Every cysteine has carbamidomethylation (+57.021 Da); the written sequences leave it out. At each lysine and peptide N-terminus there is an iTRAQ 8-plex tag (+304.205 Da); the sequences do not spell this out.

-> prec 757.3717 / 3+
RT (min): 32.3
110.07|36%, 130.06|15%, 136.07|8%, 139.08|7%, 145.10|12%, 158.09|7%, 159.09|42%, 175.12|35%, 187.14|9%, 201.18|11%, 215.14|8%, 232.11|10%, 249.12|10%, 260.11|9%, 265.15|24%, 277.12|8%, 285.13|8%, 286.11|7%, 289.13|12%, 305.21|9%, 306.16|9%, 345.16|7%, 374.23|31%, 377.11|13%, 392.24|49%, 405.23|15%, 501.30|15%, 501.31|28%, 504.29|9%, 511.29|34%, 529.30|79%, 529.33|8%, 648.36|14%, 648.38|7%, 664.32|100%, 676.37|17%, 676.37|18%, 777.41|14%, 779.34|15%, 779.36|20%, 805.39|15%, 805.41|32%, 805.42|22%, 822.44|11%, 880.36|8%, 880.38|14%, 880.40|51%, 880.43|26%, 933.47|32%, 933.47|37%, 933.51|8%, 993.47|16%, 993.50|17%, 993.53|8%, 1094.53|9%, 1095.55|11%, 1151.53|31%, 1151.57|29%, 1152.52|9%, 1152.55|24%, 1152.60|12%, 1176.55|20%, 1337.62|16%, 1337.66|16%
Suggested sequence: SHFEQWGTLTDCVVMR [weak, 60%]; SHFEQWGTITDCVVMR [weak, 40%]
Leucine and isoleucine cannot be told apart here.
Interpreted peaks for the first candidate: 175.12 (y1) | 306.16 (y2) | 405.23 (y3) | 504.29 (y4) | 664.32 (y5) | 779.36 (y6) | 880.40 (y7) | 993.47 (y8) | 1094.53 (y9) | 1151.57 (y10) | 1337.62 (y11) | 392.24 (b1) | 529.30 (b2) | 265.15 (b2++) | 676.37 (b3) | 805.42 (b4) | 933.47 (b5) | 1176.55 (b7) | 158.09 (y1-NH3) | 289.13 (y2-NH3) | 511.29 (b2-H2O) | 501.31 (a2) | 648.38 (a3) | 187.14 (internal-TL-CO) | 215.14 (internal-TL) | 232.11 (internal-CV-CO) | 249.12 (internal-FE-CO) | 260.11 (internal-CV) | 277.12 (internal-FE) | 285.13 (internal-HF) | 345.16 (internal-WGT) | 377.11 (internal-TDC) | 110.07 (imm. H) | 159.09 (imm. W)

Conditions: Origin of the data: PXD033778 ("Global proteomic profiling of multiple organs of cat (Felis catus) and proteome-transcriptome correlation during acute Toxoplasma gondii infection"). This one is from Felis catus. Sample conditions: time: 7 days post-infection. Proteolysis: trypsin. For these measurements the instrument was TripleTOF 5600.